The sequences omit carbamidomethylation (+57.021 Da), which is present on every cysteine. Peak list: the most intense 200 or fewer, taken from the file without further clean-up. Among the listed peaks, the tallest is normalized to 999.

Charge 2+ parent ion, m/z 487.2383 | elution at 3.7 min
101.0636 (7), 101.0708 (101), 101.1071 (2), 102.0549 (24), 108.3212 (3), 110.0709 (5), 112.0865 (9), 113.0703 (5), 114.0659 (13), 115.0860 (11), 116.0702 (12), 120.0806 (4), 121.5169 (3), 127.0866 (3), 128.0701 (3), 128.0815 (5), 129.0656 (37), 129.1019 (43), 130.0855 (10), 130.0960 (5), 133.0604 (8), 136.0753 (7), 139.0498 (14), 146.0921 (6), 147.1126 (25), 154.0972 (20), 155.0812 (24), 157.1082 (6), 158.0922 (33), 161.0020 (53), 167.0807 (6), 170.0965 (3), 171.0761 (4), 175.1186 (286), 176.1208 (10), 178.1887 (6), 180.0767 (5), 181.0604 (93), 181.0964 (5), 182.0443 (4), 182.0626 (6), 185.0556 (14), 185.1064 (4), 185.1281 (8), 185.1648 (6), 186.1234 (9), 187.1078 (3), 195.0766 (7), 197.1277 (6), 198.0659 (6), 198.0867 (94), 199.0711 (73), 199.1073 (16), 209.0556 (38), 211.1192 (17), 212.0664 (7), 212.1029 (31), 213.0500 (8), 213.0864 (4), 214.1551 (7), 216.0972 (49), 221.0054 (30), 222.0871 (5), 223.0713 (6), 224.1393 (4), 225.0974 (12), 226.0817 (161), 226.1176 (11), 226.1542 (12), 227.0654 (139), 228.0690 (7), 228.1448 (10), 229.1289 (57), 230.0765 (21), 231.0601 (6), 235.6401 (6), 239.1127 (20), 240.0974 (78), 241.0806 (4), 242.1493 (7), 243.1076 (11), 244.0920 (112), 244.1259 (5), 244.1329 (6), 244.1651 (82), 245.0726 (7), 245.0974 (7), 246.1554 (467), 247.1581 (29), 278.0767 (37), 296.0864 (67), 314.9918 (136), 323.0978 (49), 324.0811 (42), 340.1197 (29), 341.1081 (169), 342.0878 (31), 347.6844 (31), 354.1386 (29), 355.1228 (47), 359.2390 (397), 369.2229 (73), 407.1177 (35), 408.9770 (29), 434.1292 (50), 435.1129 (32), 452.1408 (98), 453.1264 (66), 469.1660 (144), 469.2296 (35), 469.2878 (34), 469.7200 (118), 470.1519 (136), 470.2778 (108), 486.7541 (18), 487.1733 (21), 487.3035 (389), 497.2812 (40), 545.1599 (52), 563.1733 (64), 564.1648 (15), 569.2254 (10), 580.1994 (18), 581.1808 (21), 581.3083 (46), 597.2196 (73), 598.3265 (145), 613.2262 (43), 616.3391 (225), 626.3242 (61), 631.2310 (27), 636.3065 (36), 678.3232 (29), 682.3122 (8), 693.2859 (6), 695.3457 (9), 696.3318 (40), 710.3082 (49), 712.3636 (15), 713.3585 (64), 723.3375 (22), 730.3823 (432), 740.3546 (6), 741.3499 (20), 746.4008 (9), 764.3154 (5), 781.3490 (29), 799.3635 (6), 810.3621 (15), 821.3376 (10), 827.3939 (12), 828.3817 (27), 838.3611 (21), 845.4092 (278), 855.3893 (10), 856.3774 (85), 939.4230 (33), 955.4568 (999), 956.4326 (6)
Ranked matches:
- QDNEQLAR: 99%
PTMs: none
Elemental formula: C38H64N14O16
Error: -0.4 ppm
Order not fixed by the main ion series: E4-Q5
Fragment ions: y1 (175.1186), y2 (246.1554), y3 (359.2390), y5 (616.3391), y6 (730.3823), y7 (845.4092), b2 (244.0920), b7 (799.3635), y1-H2O (157.1082), y1-NH3 (158.0922), y2-H2O (228.1448), y2-NH3 (229.1289), y4-H2O (469.2878), y4-NH3²⁺ (235.6401), y5-H2O (598.3265), y6-NH3 (713.3585), y7-H2O (827.3939), y7-NH3 (828.3817), b2-H2O (226.0817), b2-NH3 (227.0654), b3-NH3 (341.1081), b4-H2O (469.1660), b4-NH3 (470.1519), b5-H2O (597.2196), b6-H2O (710.3082), b7-H2O (781.3490), a1 (101.0708), a2 (216.0972), int. LA (185.1281), int. QL-CO (214.1551), int. DN (230.0765), int. QL (242.1493), int. DNEQ (487.1733), imm(E) (102.0549), imm(R-NH3) (112.0865), y1 isotope (176.1208), b2-NH3 isotope (228.0690), y2 isotope (247.1581)

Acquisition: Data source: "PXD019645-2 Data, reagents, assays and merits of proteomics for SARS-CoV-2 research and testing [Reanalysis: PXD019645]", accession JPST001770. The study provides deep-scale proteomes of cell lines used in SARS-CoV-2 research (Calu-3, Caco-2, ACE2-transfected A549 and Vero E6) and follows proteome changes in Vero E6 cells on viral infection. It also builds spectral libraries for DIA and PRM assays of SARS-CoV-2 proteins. Proteins were cut into peptides with trypsin. The peptides were measured on Orbitrap Fusion Lumos.